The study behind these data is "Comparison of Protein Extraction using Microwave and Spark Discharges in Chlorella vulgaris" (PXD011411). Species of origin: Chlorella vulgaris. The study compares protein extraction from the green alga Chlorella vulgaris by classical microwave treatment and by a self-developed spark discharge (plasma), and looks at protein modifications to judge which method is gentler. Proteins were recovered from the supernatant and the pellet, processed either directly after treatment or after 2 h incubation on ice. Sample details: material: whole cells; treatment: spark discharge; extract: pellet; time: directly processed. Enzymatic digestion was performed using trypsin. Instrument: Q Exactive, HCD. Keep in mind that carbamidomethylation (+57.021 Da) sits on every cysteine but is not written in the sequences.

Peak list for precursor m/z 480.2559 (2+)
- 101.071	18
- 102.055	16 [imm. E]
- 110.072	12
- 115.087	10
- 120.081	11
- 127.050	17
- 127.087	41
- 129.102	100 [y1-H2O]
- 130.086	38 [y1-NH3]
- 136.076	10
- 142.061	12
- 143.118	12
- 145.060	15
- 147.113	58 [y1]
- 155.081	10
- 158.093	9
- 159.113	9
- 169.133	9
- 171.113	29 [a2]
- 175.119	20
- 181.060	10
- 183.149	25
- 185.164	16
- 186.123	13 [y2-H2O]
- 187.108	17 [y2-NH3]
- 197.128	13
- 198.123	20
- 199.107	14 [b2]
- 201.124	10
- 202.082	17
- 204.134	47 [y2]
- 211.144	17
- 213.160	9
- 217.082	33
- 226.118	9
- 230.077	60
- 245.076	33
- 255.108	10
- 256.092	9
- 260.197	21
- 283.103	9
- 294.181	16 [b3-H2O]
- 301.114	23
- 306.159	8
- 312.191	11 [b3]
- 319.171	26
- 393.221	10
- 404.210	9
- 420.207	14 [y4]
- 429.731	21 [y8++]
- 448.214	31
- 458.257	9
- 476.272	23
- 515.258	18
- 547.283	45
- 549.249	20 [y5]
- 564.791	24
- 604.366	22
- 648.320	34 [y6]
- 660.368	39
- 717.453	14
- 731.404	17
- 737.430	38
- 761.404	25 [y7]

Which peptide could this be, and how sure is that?
TPLVETDGK 0.99

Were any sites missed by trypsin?
Zero.

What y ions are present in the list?
y1, y2, y4, y5, y6, y7 and y8.